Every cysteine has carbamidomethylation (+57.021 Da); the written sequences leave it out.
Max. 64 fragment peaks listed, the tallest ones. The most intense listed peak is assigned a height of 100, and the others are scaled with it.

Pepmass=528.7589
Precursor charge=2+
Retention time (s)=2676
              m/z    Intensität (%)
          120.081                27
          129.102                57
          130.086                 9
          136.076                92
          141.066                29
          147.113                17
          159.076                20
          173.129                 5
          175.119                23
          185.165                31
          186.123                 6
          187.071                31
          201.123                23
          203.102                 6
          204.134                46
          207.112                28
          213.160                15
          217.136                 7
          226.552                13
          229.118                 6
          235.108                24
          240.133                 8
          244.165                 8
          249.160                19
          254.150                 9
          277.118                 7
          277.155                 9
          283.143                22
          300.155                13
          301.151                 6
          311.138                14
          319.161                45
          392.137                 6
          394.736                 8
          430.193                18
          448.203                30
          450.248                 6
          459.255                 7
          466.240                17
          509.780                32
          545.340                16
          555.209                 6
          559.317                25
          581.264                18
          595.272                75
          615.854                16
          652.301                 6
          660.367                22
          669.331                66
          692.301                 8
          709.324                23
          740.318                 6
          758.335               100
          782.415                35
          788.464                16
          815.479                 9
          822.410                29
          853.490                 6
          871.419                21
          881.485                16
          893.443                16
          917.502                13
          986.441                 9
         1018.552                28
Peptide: YALQDSGFR
Conf.: secure
Also possible: none found
Modifications: none; Formula: C47H69N13O15; Precursor mass error: -0.3 ppm; Share of listed intensity explained: 22%; Bond coverage: 6 of 8; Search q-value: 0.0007; Species: Fervidobacterium pennivorans; Measured neutral mass: 1055.503 Da
Marked peaks: 120.081 Imm-F | 136.076 Imm-Y | 175.119 y1 | 207.112 a2 | 235.108 b2 | 466.240 y4 | 581.264 y5 | 692.301 y6-NH3 | 709.324 y6 | 822.410 y7 | 893.443 y8
Probable second peptide in the scan: ADIYFEDGK, charge 2, m/z 529.25; its peaks: 147.113 y1 | 187.071 b2 | 204.134 y2 | 300.155 b3 | 319.161 y3 | 448.203 y4 | 595.272 y5 | 758.335 y6 | 871.419 y7 | 986.441 y8

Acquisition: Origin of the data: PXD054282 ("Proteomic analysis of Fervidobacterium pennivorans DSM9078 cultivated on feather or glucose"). Species of origin: Fervidobacterium pennivorans DSM 9078. Conditions of this sample: strain: DSM 9078; genome: CP003260. Proteins were digested with trypsin. The experiment used Orbitrap Exploris 480 as its mass spectrometer.